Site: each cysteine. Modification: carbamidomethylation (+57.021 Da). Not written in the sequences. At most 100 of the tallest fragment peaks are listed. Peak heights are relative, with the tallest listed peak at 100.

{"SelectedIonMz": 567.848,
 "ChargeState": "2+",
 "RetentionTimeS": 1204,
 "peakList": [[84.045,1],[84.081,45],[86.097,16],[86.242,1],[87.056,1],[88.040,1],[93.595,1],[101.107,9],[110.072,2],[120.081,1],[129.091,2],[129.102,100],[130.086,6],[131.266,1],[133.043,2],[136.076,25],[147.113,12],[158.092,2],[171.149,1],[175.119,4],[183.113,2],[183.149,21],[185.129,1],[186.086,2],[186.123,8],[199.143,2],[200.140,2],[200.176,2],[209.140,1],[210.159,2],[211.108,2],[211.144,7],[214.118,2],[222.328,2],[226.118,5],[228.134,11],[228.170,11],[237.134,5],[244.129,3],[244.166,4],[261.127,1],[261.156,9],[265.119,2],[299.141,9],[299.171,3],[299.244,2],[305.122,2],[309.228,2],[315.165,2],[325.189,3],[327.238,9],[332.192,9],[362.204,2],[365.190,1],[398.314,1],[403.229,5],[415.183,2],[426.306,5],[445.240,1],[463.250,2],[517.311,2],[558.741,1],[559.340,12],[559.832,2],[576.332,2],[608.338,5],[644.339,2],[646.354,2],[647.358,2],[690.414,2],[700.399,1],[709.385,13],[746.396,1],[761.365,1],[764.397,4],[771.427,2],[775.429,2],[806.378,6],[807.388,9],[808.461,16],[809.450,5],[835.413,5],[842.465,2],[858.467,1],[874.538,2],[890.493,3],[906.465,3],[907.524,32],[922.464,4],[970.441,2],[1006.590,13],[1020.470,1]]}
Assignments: 147.113 y1; 261.156 y2; 332.192 y3; 608.338 y5; 709.385 y6; 808.461 y7; 907.524 y8; 1006.590 y9; 228.170 b2; 327.238 b3; 426.306 b4; 690.414 b6; 874.538 b8; 129.102 y1-H2O; 130.086 y1-NH3; 244.129 y2-NH3; 315.165 y3-NH3; 890.493 y8-NH3; 210.159 b2-H2O; 211.144 b2-NH3; 309.228 b3-H2O; 101.107 a1; 200.176 a2; 299.244 a3; 398.314 a4; 158.092 internal-AN-CO; 171.149 internal-VV-CO; 185.129 internal-IA; 186.086 internal-AN; 199.143 internal-VV; 265.119 internal-TY; 299.171 internal-IAN; 84.081 immonium K-NH3; 86.097 immonium L/I; 87.056 immonium N; 136.076 immonium Y
ID: KVVVTYIANK, very strong
Modifications: none | Theoretical neutral mass: 1133.6808 Da | Intensity explained: 67% | Bond coverage: 9 of 9 | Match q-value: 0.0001 | Neutral mass: 1133.681 Da

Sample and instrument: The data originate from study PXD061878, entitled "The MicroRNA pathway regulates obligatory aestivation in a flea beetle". Organism: Psylliodes chrysocephalus. The sample: material: whole body, adult females (pool of 4). Cleavage enzyme: trypsin. Recorded with HCD fragmentation (instrument: Q Exactive).